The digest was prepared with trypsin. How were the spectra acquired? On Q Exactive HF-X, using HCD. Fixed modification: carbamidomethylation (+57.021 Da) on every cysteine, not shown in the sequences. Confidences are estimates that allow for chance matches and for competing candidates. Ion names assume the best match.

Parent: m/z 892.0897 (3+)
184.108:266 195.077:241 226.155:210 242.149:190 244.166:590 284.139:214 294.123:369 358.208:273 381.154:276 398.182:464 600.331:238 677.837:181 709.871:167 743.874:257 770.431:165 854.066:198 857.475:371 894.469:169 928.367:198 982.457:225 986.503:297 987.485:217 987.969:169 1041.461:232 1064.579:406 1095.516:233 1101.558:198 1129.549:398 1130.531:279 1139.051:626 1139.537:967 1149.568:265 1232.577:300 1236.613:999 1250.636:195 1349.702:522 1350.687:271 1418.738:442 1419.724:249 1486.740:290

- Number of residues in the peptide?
  23 amino acid residues.

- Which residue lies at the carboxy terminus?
  Lysine, symbol K.

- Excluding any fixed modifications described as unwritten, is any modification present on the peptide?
  Nope.

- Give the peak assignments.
  1236.613 y11, 1139.051 y20 2+, 244.166 y2, 1349.702 y12, 398.182 b3, 857.475 y8, 986.503 y9, 1486.740 y13, 1130.531 y20-NH3 2+, 381.154 b3-NH3, 358.208 y3, 184.108 a2, 1149.568 y10, 743.874 y13 2+, 195.077 b2-NH3, 600.331 y5, 1095.516 y19 2+, 987.485 y17 2+, 284.139 internal-PW, 226.155 y2-H2O, 854.066 y22 3+, 770.431 y7

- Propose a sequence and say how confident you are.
  NPWSTDENLMHISYESGILENPK
Probability: 0.99
Alternatives: none found